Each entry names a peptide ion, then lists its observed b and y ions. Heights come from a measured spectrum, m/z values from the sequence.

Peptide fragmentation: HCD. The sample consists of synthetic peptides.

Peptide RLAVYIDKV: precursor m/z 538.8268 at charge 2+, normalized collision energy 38
118.086 2 y1
246.181 24 y2
270.192 2 b2
302.184 1 b5++
341.230 6 b3
361.208 7 y3
440.298 45 b4
474.292 1 y4
480.287 2 b8++
603.361 100 b5
637.356 1 y5
716.445 33 b6
831.472 95 b7
959.567 5 b8

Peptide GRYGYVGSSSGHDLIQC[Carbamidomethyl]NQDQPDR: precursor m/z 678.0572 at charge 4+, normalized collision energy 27
175.119 10 y1
194.103 5 y3++
290.146 3 y2
299.143 1 b5++
348.677 2 b6++
377.188 1 b7++
379.675 3 y6++
387.199 59 y3
420.704 2 b8++
434.215 1 b4
436.696 3 y7++
464.220 3 b9++
479.557 1 b14+++
515.257 30 y4
516.712 6 y8++
559.938 3 b16+++
580.741 3 y9++
597.278 12 b5
604.776 3 b12++
613.281 7 b17+++
630.284 47 y5
651.295 3 b18+++
662.289 26 b13++
693.982 16 b19+++
696.346 8 b6
718.831 91 b14++
732.324 2 b20+++
753.368 6 b7
758.343 21 y6
759.338 8 y20+++
775.373 100 b15++
839.403 69 b16++
840.400 31 b8
872.386 17 y7
891.895 1 y15++
919.418 15 b17++
927.432 2 b9
935.411 3 y16++
976.439 10 b18++
1007.438 3 y18++
1014.464 1 b10
1032.416 12 y8
1040.469 3 b19++
1097.982 3 b20++
1162.011 2 b21++

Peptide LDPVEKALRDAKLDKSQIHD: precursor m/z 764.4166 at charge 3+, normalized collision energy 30
134.045 6 y1
229.118 38 b2
271.104 100 y2
326.171 31 b3
384.188 12 y3
425.239 6 b4
478.246 3 y8++
511.803 5 b9++
542.293 4 y9++
554.282 8 b5
569.317 5 b10++
577.812 32 y10++
599.278 13 y5
668.883 28 b12++
682.377 37 b6
713.376 6 y12++
725.425 9 b13++
727.373 57 y6
769.918 11 y13++
782.938 11 b14++
805.436 25 y14++
842.400 20 y7
869.484 35 y15++
934.005 60 y16++
954.531 11 b17++
955.484 20 y8
983.539 26 y17++
1011.073 24 b18++
1032.066 78 y18++
1083.579 5 y9
1137.626 12 b10
1154.616 5 y10
1336.758 4 b12

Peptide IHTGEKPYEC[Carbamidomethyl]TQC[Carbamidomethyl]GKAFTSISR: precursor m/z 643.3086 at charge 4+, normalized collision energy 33
175.119 11 y1
251.150 100 b2
262.151 4 y2
352.198 15 b3
375.235 4 y3
462.267 16 y4
483.772 5 y9++
528.261 5 b9++
538.262 5 b5
563.315 38 y5
563.787 7 y10++
635.626 18 y16+++
658.801 5 b11++
678.324 17 y17+++
678.340 17 y12++
710.383 49 y6
740.346 17 y19+++
758.356 28 y13++
774.028 99 y20+++
781.420 73 y7
819.714 6 y21+++
822.877 27 y14++
904.409 13 y15++
909.515 6 y8
952.935 68 y16++
966.537 12 y9
1016.983 6 y17++
1126.567 14 y10
1254.626 4 y11

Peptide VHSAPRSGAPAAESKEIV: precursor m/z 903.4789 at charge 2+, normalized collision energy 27
237.135 16 b2
324.167 4 b3
395.204 4 b4
488.308 4 y4
516.273 2 b11++
551.791 2 b12++
575.340 7 y5
616.313 8 b13++
659.829 7 b14++
704.383 4 y6
706.381 2 y14++
723.876 30 b15++
785.415 7 y16++
788.397 99 b16++
844.939 100 b17++
853.945 9 y17++
863.448 11 b9
943.509 4 y9
1031.538 3 b11
1102.575 5 b12
1231.618 12 b13
1318.650 6 b14
1411.754 3 y14
1446.745 1 b15
1569.823 4 y16

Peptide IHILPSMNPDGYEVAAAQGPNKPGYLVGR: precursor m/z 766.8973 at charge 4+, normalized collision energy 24
175.119 3 y1
232.140 1 y2
251.150 14 b2
331.205 1 b6++
331.209 1 y3
364.234 23 b3
381.219 2 y7++
396.725 1 b7++
429.239 1 y12+++
444.293 1 y4
452.918 1 y13+++
453.747 8 b8++
477.318 35 b4
550.814 5 y10++
559.787 2 b10++
574.371 2 b5
576.313 1 y17+++
579.325 20 y11++
588.298 6 b11++
630.667 2 y18+++
643.354 6 y12++
661.403 17 b6
669.829 9 b12++
678.873 23 y13++
714.391 51 y14++
720.367 96 y21+++
734.350 19 b13++
749.910 100 y15++
758.382 19 y22+++
761.430 9 y7
783.885 8 b14++
792.444 26 b7
799.444 70 y16++
819.403 4 b15++
863.424 7 y25+++
863.965 67 y17++
890.440 2 b17++
901.118 1 y26+++
906.487 52 b8
945.497 12 y18++
954.470 2 b18++
964.157 1 b28+++
974.008 40 y19++
1031.507 18 b20++
1031.521 18 y20++
1080.048 55 y21++
1100.621 2 y10
1118.566 2 b10
1137.069 4 y22++
1157.643 4 y11
1175.588 7 b11
1285.701 1 y12
1338.651 2 b12
1467.694 3 b13

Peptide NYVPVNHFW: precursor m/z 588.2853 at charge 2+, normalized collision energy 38
205.097 22 y1
278.114 100 b2
352.166 21 y2
377.182 76 b3
400.198 13 y6++
489.224 40 y3
603.267 22 y4
702.336 9 y5
799.389 56 y6
898.457 9 y7

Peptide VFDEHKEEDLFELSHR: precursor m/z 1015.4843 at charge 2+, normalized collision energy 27
175.119 42 y1
312.178 17 y2
399.210 36 y3
491.214 8 b4
512.294 38 y4
628.273 47 b5
641.337 20 y5
701.852 12 y11++
756.367 65 b6
770.381 83 y12++
788.405 18 y6
834.902 55 y13++
885.410 23 b7
892.416 48 y14++
901.489 55 y7
965.950 21 y15++
1014.453 22 b8
1129.480 36 b9
1145.559 40 y9
1242.564 9 b10
1274.601 100 y10
1389.632 10 b11
1402.696 66 y11
1539.755 8 y12
1631.759 7 b13
1855.850 9 b15

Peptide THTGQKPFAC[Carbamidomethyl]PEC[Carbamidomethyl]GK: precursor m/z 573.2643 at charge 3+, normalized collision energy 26
147.113 1 y1
204.134 3 y2
239.114 69 b2
295.634 2 y5++
340.162 9 b3
364.165 5 y3
375.649 2 y6++
375.698 2 b7++
397.183 1 b4
449.233 4 b8++
484.751 5 b9++
493.208 1 y4
525.242 5 b5
533.228 14 y9++
564.766 10 b10++
590.260 19 y5
597.276 5 y10++
653.337 4 b6
677.814 3 b12++
689.816 20 y12++
740.340 100 y13++
750.291 8 y6
786.340 2 b14++
808.869 1 y14++
821.328 7 y7
968.396 4 y8
968.495 1 b9
1065.449 19 y9
1128.526 1 b10
1193.544 1 y10

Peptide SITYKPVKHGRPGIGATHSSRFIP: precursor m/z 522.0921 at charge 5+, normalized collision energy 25
116.071 48 y1
201.123 85 b2
229.155 2 y2
302.171 14 b3
422.227 10 y7++
472.751 2 y8++
499.276 26 y14+++
518.283 17 y15+++
527.806 2 b9++
563.969 46 y16+++
588.669 10 b17+++
593.322 5 y11++
593.329 5 b5
606.668 10 y17+++
619.356 24 y5
634.355 9 b18+++
634.367 9 b11++
639.690 4 y18+++
670.359 12 y13++
672.041 100 y19+++
706.388 39 y6
714.740 25 y20+++
776.921 3 y15++
789.451 3 b7
843.447 3 y7
845.450 6 y16++
917.545 7 b8

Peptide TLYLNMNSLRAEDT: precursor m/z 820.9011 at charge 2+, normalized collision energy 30
120.066 5 y1
215.139 97 b2
235.092 10 y2
378.202 70 b3
491.286 6 b4
591.273 25 y5
605.329 3 b5
704.357 10 y6
736.370 5 b6
761.372 2 b13++
791.389 25 y7
905.432 53 y8
1036.473 45 y9
1150.516 100 y10
1206.630 6 b10
1263.600 56 y11
1406.710 2 b12
1426.663 38 y12